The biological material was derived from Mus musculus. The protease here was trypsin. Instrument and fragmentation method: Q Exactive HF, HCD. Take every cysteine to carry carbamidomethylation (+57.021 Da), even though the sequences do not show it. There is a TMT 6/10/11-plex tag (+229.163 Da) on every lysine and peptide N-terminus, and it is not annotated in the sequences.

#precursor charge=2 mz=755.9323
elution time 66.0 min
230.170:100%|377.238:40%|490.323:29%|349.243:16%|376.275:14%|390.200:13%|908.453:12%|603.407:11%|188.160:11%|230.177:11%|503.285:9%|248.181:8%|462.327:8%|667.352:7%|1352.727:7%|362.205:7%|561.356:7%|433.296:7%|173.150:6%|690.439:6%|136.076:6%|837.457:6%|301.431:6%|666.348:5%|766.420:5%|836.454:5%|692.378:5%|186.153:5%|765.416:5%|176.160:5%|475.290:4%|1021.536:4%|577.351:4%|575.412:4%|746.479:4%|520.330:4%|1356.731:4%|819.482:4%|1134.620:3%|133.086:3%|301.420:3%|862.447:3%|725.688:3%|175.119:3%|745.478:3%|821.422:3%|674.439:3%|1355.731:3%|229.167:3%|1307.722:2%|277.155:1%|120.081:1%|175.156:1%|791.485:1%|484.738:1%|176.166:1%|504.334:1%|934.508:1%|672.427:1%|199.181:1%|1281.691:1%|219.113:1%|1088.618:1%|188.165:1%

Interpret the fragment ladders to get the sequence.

At charge 2+, a precursor m/z of 755.9323 gives a neutral mass of 1509.850 Da.

y series, C-terminal end first, starting from the mass of water plus a proton (19.018):
y1 376.275: +357.257 = K(+229.16)
y2 433.296: +57.021 = G
y3 520.330: +87.034 = S
y4 577.351: +57.021 = G
y5 692.378: +115.027 = D
y6 821.422: +129.044 = E
y7 908.453: +87.031 = S
y8 1021.536: +113.083 = L/I
y9 1134.620: +113.084 = L/I
From the last y ion up to MH+: 376.24 = F with the terminal +229.16

For the b series, read from the N-terminus and start from a proton (1.007):
b1 377.238: +376.231 = F with the terminal +229.16
b2 490.323: +113.085 = L/I
b3 603.407: +113.084 = L/I
b4 690.439: +87.032 = S
b5 819.482: +129.043 = E
b6 934.508: +115.026 = D

It matches FLLSEDGSGK, which is 1509.844 Da by calculation. The masses do not tell L from I, so that choice is not read from the ladders.

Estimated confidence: high
Assignments:
376.275  y1
433.296  y2
520.330  y3
577.351  y4
692.378  y5
821.422  y6
908.453  y7
1021.536  y8
1134.620  y9
377.238  b1
490.323  b2
603.407  b3
690.439  b4
819.482  b5
934.508  b6
672.427  b4-H2O
349.243  a1
462.327  a2
575.412  a3
791.485  a5
120.081  imm. F
230.170  cleaved tag